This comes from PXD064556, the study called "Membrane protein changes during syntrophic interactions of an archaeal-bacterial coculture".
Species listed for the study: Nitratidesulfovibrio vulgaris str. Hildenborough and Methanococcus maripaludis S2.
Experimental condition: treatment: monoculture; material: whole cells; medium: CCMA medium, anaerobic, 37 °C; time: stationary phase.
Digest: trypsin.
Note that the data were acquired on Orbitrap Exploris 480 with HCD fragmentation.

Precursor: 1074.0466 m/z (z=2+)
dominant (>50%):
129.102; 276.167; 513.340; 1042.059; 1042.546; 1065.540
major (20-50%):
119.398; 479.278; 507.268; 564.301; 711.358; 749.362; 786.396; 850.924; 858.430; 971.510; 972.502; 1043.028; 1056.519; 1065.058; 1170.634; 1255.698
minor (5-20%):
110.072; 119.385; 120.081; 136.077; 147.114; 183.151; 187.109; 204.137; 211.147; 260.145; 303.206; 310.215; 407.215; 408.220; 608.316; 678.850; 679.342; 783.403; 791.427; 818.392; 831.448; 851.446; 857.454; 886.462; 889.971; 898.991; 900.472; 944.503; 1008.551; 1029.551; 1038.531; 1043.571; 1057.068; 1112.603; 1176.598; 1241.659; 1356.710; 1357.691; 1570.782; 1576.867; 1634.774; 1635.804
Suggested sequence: IANAHGFFIAQADM(ox)MPLVGK
Reliability: 0.60
Not ruled out: IANAHGFFIAQADMM(ox)PLVGK (0.40)
The peaks do not settle the modification site.
From protein: Large ribosomal subunit protein uL1 (rpl1, Q6M0L0) | Protein positions: 98-117 | Precursor neutral mass: 2146.079 Da
Ions assigned (first sequence): 110.072 imm H | 120.081 imm F | 129.102 y(1)-H2O | 147.114 y(1) | 187.109 y(2)-NH3 | 204.137 y(2) | 303.206 y(3) | 310.215 int PLV | 479.278 a(5) | 507.268 b(5) | 513.340 y(5) | 564.301 b(6) | 678.850 b(13)²⁺ | 711.358 b(7) | 783.403 y(14)-H2O²⁺ | 791.427 y(7) | 858.430 b(8) | 971.510 b(9) | 972.502 b(18)²⁺ | 1042.546 b(10) | 1065.058 prec-H2O²⁺ | 1065.540 prec-NH3²⁺ | 1170.634 b(11) | 1176.598 y(11) | 1241.659 b(12) | 1634.774 b(15)